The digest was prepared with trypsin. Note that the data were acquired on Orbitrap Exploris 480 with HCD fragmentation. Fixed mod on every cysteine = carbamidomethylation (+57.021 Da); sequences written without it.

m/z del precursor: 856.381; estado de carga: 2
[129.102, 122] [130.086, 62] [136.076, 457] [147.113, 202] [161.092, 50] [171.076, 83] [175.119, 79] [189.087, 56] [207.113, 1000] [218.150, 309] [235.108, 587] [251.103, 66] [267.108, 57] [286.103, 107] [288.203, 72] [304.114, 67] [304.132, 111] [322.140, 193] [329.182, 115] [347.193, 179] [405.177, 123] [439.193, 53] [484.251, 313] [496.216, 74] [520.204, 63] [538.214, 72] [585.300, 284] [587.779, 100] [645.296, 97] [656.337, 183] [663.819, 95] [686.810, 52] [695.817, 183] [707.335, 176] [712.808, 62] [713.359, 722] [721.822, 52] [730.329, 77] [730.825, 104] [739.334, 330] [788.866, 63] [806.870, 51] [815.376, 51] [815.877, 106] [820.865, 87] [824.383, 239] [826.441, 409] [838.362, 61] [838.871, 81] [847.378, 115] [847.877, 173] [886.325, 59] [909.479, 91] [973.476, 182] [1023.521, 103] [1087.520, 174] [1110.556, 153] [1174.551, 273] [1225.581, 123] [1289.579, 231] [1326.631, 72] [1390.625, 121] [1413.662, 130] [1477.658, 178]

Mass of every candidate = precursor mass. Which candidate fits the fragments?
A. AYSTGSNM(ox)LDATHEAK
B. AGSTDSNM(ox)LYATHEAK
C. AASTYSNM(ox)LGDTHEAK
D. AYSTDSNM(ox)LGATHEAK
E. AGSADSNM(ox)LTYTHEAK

Answer: D (AYSTDSNM(ox)LGATHEAK). Matches (b and y ions) = 15 for A, 7 for B, 6 for C, 23 for D and 6 for E.

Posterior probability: 99%
Peak assignments: 129.10 = y1-H2O | 130.09 = y1-NH3 | 136.08 = Y immonium | 147.11 = y1 | 161.09 = int ST-CO | 171.08 = int ST-H2O | 189.09 = int ST | 207.11 = a2 | 218.15 = y2 | 235.11 = b2 | 251.10 = int YS | 267.11 = int HE | 286.10 = int STD-H2O | 304.11 = int STD | 304.13 = b3-H2O | 322.14 = b3 | 329.18 = y3-H2O | 347.19 = y3 | 405.18 = b4-H2O | 439.19 = int ATHE | 484.25 = y4 | 520.20 = b5-H2O | 538.21 = b5 | 585.30 = y5 | 587.78 = y11²⁺ | 645.30 = y12²⁺ | 656.34 = y6 | 663.82 = y13-CH4SO²⁺ | 686.81 = y13-H2O²⁺ | 695.82 = y13²⁺ | 707.34 = y14-CH4SO²⁺ | 713.36 = y7 | 730.33 = y14-H2O²⁺ | 730.83 = y14-NH3²⁺ | 739.33 = y14²⁺ | 788.87 = y15-CH4SO²⁺ | 820.87 = y15²⁺ | 824.38 = parent-CH4SO²⁺ | 826.44 = y8 | 847.38 = parent-H2O²⁺ | 847.88 = parent-NH3²⁺ | 886.33 = b8 | 909.48 = y9-CH4SO | 973.48 = y9 | 1023.52 = y10-CH4SO | 1087.52 = y10 | 1110.56 = y11-CH4SO | 1174.55 = y11 | 1225.58 = y12-CH4SO | 1289.58 = y12 | 1326.63 = y13-CH4SO | 1390.63 = y13 | 1413.66 = y14-CH4SO | 1477.66 = y14